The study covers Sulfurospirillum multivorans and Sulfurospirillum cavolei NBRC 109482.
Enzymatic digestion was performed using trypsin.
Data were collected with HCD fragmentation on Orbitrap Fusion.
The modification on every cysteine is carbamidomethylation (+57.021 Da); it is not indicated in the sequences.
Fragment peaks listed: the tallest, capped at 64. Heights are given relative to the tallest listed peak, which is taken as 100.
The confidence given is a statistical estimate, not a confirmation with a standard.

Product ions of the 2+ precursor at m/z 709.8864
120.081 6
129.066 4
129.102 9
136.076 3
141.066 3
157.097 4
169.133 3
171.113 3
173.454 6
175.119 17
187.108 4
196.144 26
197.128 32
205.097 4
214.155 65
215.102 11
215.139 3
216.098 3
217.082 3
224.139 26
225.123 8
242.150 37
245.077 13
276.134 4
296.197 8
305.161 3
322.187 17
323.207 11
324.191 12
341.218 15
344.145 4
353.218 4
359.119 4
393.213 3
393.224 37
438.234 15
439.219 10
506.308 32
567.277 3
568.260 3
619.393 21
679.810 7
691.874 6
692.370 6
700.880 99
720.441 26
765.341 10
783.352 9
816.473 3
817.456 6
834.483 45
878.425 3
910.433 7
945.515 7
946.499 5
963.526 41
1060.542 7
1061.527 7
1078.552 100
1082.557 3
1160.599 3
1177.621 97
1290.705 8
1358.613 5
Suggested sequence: QLVDENTLLAFR [very strong]
Modified residues: none; Molecular formula: C63H103N17O20; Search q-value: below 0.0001; Taxon: Sulfurospirillum multivorans; Order not shown by the fragments: none
Fragment assignments: 1078.552: y9 | 700.880: prec-H2O²⁺ | 1177.621: y10 | 214.155: a2 | 834.483: y7 | 963.526: y8 | 242.150: b2 | 393.224: y3 | 506.308: y4 | 197.128: TL-H2O internal | 224.139: b2-H2O | 720.441: y6 | 619.393: y5 | 322.187: y2 | 175.119: y1 | 341.218: b3 | 438.234: b4-H2O | 245.077: DE internal | 324.191: b3-NH3 | 323.207: b3-H2O | 215.102: VD internal | 439.219: b4-NH3 | 783.352: b7-NH3 | 1290.705: y11 | 225.123: b2-NH3 | 1060.542: y9-H2O | 1061.527: y9-NH3 | 945.515: y8-H2O | 120.081: Imm-F | 817.456: y7-NH3 | 946.499: y8-NH3 | 344.145: VDE internal | 187.108: VD-CO internal | 359.119: DEN internal | 567.277: b5-H2O | 217.082: DE-CO internal | 216.098: NT internal | 1160.599: y10-NH3 | 215.139: TL internal | 305.161: y2-NH3 | 568.260: b5-NH3 | 816.473: y7-H2O